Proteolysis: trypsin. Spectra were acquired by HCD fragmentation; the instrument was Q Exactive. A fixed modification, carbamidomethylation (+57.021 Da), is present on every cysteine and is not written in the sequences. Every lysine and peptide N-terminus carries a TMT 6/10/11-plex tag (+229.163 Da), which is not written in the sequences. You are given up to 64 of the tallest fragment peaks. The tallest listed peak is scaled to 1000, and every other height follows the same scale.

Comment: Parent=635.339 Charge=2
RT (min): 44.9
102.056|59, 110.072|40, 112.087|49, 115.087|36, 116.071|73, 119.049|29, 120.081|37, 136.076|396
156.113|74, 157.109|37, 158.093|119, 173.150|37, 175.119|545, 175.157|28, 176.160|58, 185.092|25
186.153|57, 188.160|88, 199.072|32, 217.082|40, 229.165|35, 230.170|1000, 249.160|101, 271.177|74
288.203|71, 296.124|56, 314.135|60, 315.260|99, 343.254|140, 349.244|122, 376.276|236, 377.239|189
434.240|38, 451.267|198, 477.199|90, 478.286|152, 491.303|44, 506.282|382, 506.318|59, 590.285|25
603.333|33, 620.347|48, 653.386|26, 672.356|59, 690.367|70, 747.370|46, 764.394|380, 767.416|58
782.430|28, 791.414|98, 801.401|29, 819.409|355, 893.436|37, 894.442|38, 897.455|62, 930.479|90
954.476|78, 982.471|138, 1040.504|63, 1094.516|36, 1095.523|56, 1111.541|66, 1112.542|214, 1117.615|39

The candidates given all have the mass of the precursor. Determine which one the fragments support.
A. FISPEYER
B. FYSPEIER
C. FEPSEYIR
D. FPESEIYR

C
Matched b and y ions per candidate: 3 for A, 3 for B, 11 for C and 7 for D.

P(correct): 0.99
Peak labels:
175.12 → y1
288.20 → y2
451.27 → y3
764.39 → y6
893.44 → y7
377.24 → b1
506.28 → b2
603.33 → b3
690.37 → b4
819.41 → b5
982.47 → b6
157.11 → y1-H2O
158.09 → y1-NH3
271.18 → y2-NH3
434.24 → y3-NH3
747.37 → y6-NH3
672.36 → b4-H2O
801.40 → b5-H2O
349.24 → a1
478.29 → a2
791.41 → a5
954.48 → a6
185.09 → PS internal
199.07 → SE-H2O internal
217.08 → SE internal
296.12 → EPS-H2O internal
314.14 → EPS internal
477.20 → PSEY internal
590.29 → PSEYI internal
102.06 → immonium E
112.09 → immonium R-NH3
120.08 → immonium F
136.08 → immonium Y
230.17 → cleaved tag
894.44 → y7 13C